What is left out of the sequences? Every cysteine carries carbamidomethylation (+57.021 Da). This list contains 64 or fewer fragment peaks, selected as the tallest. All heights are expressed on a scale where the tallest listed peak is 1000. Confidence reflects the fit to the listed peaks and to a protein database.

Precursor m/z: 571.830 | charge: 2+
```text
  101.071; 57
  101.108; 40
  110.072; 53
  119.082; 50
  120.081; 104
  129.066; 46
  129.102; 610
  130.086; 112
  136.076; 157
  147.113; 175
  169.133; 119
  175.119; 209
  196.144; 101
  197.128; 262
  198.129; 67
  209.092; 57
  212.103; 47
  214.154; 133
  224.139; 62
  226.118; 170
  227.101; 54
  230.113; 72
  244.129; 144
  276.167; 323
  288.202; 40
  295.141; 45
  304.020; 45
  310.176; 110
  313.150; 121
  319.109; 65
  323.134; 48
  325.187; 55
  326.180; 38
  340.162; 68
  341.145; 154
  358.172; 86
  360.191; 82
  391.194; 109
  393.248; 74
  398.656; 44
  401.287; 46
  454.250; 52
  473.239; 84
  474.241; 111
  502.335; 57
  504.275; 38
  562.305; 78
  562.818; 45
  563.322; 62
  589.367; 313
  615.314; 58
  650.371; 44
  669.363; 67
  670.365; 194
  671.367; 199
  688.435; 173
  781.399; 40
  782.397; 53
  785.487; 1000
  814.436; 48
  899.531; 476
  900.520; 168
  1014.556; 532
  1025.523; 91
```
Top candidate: KDNPVSTLIR [very strong, 99%]
Modified residues: none
Calculated monoisotopic mass: 1141.6455 Da
Intensity explained: 49%
Neutral mass: 1141.645 Da
Peak labels:
y7	785.487
y9	1014.556
y8	899.531
y5	589.367
internal PV	197.128
y1	175.119
y6	688.435
b2-18	226.118
b3-17	341.145
b2	244.129
internal PV-28	169.133
b3	358.172
y7^2+	393.248
b3-18	340.162
prec-17^2+	563.322
y4	502.335
b2-17	227.101
internal NP	212.103
y3	401.287
a1	101.108
y2	288.202

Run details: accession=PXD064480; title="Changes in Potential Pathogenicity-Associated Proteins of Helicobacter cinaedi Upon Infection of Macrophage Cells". Sample: Helicobacter cinaedi CCUG 18818 = ATCC BAA-847. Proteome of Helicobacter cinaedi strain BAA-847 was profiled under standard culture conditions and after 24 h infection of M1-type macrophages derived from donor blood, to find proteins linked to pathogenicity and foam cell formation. Conditions of this sample: strain: ATCC BAA-847. Digested with trypsin. Acquired on Q Exactive HF.